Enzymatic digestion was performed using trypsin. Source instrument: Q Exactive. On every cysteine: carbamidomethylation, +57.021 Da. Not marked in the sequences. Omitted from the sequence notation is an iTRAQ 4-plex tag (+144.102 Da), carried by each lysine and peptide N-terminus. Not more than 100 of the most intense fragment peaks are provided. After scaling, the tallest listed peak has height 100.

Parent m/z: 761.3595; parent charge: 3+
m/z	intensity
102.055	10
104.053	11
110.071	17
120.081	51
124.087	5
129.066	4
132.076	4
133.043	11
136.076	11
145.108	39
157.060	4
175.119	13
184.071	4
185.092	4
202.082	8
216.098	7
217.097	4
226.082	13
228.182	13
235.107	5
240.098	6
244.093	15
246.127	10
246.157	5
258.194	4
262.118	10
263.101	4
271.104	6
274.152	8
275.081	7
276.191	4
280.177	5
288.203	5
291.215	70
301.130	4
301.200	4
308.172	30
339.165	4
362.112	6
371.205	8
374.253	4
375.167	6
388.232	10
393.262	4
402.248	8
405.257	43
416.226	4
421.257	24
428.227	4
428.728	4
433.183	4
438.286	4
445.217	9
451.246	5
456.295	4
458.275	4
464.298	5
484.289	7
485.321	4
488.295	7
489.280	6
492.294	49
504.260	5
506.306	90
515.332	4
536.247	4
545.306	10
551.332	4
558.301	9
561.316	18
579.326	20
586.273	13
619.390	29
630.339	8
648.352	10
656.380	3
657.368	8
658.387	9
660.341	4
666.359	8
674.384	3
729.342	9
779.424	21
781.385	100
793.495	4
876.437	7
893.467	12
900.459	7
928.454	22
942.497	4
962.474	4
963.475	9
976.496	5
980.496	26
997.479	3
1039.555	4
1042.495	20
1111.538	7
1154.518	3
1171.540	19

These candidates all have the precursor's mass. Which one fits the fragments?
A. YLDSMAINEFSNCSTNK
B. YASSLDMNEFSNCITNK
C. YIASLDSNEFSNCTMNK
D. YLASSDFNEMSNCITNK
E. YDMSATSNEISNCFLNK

Option D, YLASSDFNEMSNCITNK. Match counts for b and y ions: 6 for A, 10 for B, 6 for C, 17 for D and 3 for E.

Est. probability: 99%
Annotated peaks:
| m/z | ion |
|---|---|
| 102.055 | E immonium |
| 104.053 | M immonium |
| 120.081 | F immonium |
| 133.043 | C(cam) immonium |
| 136.076 | Y immonium |
| 145.108 | whole tag |
| 184.071 | internal SN-H2O |
| 202.082 | internal SN |
| 216.098 | internal TN |
| 226.082 | internal NE-H2O |
| 235.107 | internal DF-CO |
| 244.093 | internal NE |
| 262.118 | internal FN |
| 263.101 | internal DF |
| 275.081 | internal NC |
| 280.177 | a_1 |
| 291.215 | y_1 |
| 308.172 | b_1 |
| 362.112 | internal SNC |
| 375.167 | internal CIT |
| 388.232 | y_2-NH3 |
| 393.262 | a_2 |
| 405.257 | y_2 |
| 421.257 | b_2 |
| 464.298 | a_3 |
| 488.295 | y_3-H2O |
| 489.280 | y_3-NH3 |
| 492.294 | b_3 |
| 506.306 | y_3 |
| 551.332 | a_4 |
| 561.316 | b_4-H2O |
| 579.326 | b_4 |
| 619.390 | y_4 |
| 648.352 | b_5-H2O |
| 666.359 | b_5 |
| 779.424 | y_5 |
| 781.385 | b_6 |
| 876.437 | y_6-NH3 |
| 893.467 | y_6 |
| 900.459 | a_7 |
| 928.454 | b_7 |
| 963.475 | y_7-NH3 |
| 980.496 | y_7 |
| 1042.495 | b_8 |
| 1111.538 | y_8 |
| 1154.518 | b_9-NH3 |
| 1171.540 | b_9 |